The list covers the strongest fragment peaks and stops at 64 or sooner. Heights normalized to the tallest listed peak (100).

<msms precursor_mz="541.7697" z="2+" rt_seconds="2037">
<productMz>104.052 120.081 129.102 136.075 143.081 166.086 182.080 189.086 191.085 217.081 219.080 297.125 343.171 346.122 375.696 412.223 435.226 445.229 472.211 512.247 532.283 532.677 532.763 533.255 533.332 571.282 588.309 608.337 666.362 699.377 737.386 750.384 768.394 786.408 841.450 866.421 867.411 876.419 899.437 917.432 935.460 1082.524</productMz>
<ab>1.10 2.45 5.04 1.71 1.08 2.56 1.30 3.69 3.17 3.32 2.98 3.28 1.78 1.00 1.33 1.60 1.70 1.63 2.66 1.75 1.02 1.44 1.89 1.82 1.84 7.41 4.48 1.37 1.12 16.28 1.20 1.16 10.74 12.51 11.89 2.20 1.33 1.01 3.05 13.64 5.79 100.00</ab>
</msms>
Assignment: RADEVKSMF, 0.99
PTMs: none
Chemical formula: C46H75N13O15S
Precursor mass error: +2.0 ppm
Intensity explained: 68%
Backbone bonds with an ion: 6 of 8
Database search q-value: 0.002
Protein: Histone-lysine N-methyltransferase EZH2 (EZH2, Q15910)
Position in protein: 34-42
Taxon: Homo sapiens
Measured neutral mass: 1081.525 Da
Stretches of unproven order: R1-D3
What each peak is:
- imm M, 104.052
- imm F, 120.081
- y1, 166.086
- y2, 297.125
- b3, 343.171
- b4, 472.211
- y4, 512.247
- p-18^2, 532.763
- p-17^2, 533.255
- b5, 571.282
- b6, 699.377
- b7-18, 768.394
- b7, 786.408
- b8-18, 899.437
- p, 1082.524

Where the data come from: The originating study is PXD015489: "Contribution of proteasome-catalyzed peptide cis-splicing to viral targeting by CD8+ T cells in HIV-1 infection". Material from Homo sapiens was analysed. Sample details: strain: C8166; material: T cell line cells; treatment: HIV-1 IIIB infection; extract: HLA class I-bound peptides (W6/32 immunoprecipitation). Prep note: protease digestion skipped. Instrument: Orbitrap Fusion Lumos.